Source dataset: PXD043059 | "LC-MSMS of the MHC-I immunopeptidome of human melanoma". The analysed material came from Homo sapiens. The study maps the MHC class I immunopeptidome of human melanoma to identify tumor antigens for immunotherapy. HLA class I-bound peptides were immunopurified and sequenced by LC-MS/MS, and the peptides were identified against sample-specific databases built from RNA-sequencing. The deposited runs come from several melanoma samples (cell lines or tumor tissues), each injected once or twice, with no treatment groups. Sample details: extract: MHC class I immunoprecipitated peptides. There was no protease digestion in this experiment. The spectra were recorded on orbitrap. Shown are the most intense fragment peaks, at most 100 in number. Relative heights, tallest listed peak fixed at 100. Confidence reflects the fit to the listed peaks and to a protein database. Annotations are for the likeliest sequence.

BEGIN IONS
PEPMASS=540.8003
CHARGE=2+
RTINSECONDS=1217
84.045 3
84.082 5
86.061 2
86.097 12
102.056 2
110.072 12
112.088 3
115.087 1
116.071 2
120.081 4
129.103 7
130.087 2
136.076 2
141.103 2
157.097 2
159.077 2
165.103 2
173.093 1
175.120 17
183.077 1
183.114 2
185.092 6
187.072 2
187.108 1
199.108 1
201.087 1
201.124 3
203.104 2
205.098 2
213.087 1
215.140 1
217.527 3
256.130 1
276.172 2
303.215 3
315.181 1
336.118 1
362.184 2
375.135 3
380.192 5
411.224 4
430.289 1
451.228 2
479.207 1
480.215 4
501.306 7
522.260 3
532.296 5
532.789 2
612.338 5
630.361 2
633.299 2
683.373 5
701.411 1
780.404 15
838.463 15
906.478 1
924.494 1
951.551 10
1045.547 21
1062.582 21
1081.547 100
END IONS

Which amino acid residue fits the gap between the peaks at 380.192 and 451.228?
The gap is 71.036, which matches alanine (A), residue mass 71.037.

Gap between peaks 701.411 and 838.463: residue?
The step is 137.052; histidine (H) has residue mass 137.059 and matches it.

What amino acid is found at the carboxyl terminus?
Arginine (R)

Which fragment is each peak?
- y1 +R, 175.120
- y3 +VR, 430.289
- y5 +AE, 630.361
- y6 +A, 701.411
- y7 +H, 838.463
- y8 +L, 951.551
- b3 +ELH, 380.192
- b4 +A, 451.228
- b5 +A, 522.260
- b8 +EVR, 906.478
- y7-NH3++, 411.224
- b3-H2O, 362.184
- b6-H2O, 633.299
- a1, 102.056
- a2, 215.140
- p-NH3++, 532.296
- imm(E-H2O), 84.045
- imm(L/I), 86.097
- imm(H), 110.072
- imm(R-NH3), 112.088

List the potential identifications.
ELHAAEVRR (0.99)

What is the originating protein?
Stathmin-3 (STMN3, Q9NZ72), residues 162 to 170.

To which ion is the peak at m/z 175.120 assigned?
The m/z 175.120 peak is y1, meaning the last residue (R), charge 1+.